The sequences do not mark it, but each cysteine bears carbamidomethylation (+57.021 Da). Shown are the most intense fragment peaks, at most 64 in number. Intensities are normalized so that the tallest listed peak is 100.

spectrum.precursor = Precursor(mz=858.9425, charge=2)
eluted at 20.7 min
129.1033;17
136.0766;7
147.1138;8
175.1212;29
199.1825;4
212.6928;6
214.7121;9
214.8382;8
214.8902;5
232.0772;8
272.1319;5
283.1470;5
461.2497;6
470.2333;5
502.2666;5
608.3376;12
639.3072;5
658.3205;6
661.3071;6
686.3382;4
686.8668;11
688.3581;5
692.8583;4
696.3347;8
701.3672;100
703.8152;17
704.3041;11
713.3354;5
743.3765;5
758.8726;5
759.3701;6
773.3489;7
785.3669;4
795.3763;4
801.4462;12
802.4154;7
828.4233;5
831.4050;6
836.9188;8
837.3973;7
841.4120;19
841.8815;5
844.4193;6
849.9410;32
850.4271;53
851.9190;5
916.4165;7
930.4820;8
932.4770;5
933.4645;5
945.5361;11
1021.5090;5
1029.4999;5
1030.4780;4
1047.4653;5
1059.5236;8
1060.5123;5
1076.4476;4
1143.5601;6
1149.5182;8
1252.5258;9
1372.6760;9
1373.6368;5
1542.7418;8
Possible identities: {"ISDGEREELNLTANR": "99%"}
Modifications: none; Molecular formula: C69H117N23O28; Monoisotopic mass: 1715.8438 Da; Bond coverage: 9 of 14; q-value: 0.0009; Species: Homo sapiens; Precursor neutral mass: 1715.870 Da; Cleavage: one end was not made by the enzyme
Assignments: 701.3672 (y12++); 850.4271 (precursor-NH3++); 849.9410 (precursor-H2O++); 175.1212 (y1+); 608.3376 (y10++); 801.4462 (y7+); 1059.5236 (y9+); 930.4820 (y8+); 1542.7418 (b14+); 916.4165 (b8+); 461.2497 (y4+); 759.3701 (y13++ 13C); 658.3205 (b6+); 758.8726 (y13++); 272.1319 (y2-NH3+); 1029.4999 (b9+); 692.8583 (y12-NH3++)

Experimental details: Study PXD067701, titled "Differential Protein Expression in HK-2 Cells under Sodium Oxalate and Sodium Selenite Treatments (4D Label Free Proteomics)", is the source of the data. Organism: Homo sapiens. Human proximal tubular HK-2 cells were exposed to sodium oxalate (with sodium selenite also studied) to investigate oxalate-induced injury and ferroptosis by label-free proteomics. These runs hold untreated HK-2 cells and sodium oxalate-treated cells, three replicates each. Sample conditions: strain: HK-2; material: cells. Peptides were generated by digestion with trypsin. For these measurements the instrument was Q Exactive and fragmentation was done by HCD.